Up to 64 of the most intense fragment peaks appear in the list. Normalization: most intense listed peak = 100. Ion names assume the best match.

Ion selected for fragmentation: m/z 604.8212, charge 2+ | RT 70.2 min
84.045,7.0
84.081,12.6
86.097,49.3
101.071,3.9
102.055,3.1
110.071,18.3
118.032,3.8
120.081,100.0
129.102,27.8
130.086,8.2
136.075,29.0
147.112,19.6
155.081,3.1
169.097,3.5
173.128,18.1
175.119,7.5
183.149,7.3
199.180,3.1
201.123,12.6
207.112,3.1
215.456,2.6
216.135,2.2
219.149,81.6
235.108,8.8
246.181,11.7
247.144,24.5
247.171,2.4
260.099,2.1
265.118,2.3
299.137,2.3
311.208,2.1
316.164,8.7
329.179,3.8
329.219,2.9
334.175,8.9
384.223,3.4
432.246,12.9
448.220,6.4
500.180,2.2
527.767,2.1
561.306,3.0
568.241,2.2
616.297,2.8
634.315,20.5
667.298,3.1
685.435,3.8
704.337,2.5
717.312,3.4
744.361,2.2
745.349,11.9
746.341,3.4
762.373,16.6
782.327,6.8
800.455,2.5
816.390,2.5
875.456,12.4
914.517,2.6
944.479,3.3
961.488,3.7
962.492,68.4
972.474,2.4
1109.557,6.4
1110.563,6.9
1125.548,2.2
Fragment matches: {"Imm-E-H2O": 84.045, "Imm-K-NH3": 84.081, "Imm-L/I": 86.097, "Imm-Q": 101.071, "Imm-E": 102.055, "Imm-F": 120.081, "y1-H2O": 129.102, "y1-NH3": 130.086, "y1": 147.112, "int(SL-CO)": 173.128, "int(SL)": 201.123, "int(FS-CO)": 207.112, "a2": 219.149, "int(FS)": 235.108, "y2": 246.181, "b2": 247.144, "b3-H2O": 316.164, "int(SLQ)": 329.179, "b3": 334.175, "y4": 432.246, "y5-H2O": 616.297, "y5": 634.315, "y6-H2O": 744.361, "y6-NH3": 745.349, "y6": 762.373, "b7-H2O": 816.390, "y7": 875.456, "y8-H2O": 944.479, "y8": 962.492, "y9": 1109.557, "y9 M+1": 1110.563}
Interpretation: VFSLQW(ox)GEVK
ID confidence: 0.90
Modified residues: oxidation on W6
Molecular formula: C57H85N13O16
Theoretical neutral mass: 1207.6237 Da
Intensity explained: 79%
Cleavages seen: 8 of 9
Species: Homo sapiens
Stretches of unproven order: G7-E8

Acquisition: Material from Homo sapiens was analysed. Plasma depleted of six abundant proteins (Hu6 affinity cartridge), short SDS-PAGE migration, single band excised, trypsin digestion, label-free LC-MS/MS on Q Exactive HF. Conditions of this sample: material: depleted plasma; treatment: adalimumab; clinical group: axial spondyloarthritis, responder. The proteins underwent trypsin digestion. Instrument used: Q Exactive HF.